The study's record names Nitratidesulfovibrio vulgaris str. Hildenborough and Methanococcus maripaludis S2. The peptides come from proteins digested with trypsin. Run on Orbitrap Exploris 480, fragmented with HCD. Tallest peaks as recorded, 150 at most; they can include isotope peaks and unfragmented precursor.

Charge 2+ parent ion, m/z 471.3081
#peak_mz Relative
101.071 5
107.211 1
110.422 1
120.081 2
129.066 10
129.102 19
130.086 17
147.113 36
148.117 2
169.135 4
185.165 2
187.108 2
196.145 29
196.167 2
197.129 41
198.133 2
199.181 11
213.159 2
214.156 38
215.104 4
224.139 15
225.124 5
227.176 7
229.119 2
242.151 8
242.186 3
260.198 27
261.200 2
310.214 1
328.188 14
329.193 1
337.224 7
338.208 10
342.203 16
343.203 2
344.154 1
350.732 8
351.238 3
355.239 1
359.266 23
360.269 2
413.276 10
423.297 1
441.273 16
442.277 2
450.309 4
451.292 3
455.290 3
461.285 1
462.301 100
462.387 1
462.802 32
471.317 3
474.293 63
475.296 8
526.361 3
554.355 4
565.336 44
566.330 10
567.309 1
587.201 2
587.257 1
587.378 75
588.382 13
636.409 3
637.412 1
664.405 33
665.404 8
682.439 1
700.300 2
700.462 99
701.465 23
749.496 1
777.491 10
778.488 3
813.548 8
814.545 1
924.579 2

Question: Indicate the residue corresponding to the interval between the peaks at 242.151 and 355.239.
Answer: For a gap of 113.088, the match is leucine or isoleucine (L/I), with residue mass 113.084.

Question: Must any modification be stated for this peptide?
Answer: No, nothing to report.

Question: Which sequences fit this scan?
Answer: QILLDVLK
Conf.: firm, 99%

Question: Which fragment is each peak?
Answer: 101.07 (a(1)) | 129.10 (y(1)-H2O) | 130.09 (y(1)-NH3) | 147.11 (y(1)) | 148.12 (y(1)+i) | 185.17 (internal-VL-CO) | 187.11 (internal-DV-CO) | 199.18 (internal-IL-CO) | 213.16 (internal-VL) | 214.16 (a(2)) | 215.10 (internal-DV) | 224.14 (b(2)-H2O) | 225.12 (b(2)-NH3) | 227.18 (internal-IL) | 229.12 (internal-LD) | 242.15 (b(2)) | 242.19 (y(2)-H2O) | 260.20 (y(2)) | 261.20 (y(2)+i) | 328.19 (internal-LDV) | 329.19 (internal-LDV+i) | 337.22 (b(3)-H2O) | 338.21 (b(3)-NH3) | 342.20 (internal-LLD) | 343.20 (internal-LLD+i) | 350.73 (y(6)^2) | 355.24 (b(3)) | 359.27 (y(3)) | 360.27 (y(3)+i) | 441.27 (internal-LLDV) | 442.28 (internal-LLDV+i) | 450.31 (b(4)-H2O) | 451.29 (b(4)-NH3) | 455.29 (internal-ILLD) | 462.30 (prec-H2O^2) | 462.80 (prec-H2O^2+i) | 474.29 (y(4)) | 475.30 (y(4)+i) | 565.34 (b(5)-H2O) | 587.38 (y(5)) | 588.38 (y(5)+i) | 664.41 (b(6)-H2O) | 665.40 (b(6)-H2O+i) | 700.46 (y(6)) | 701.47 (y(6)+i) | 777.49 (b(7)-H2O) | 778.49 (b(7)-H2O+i) | 813.55 (y(7)) | 814.55 (y(7)+i)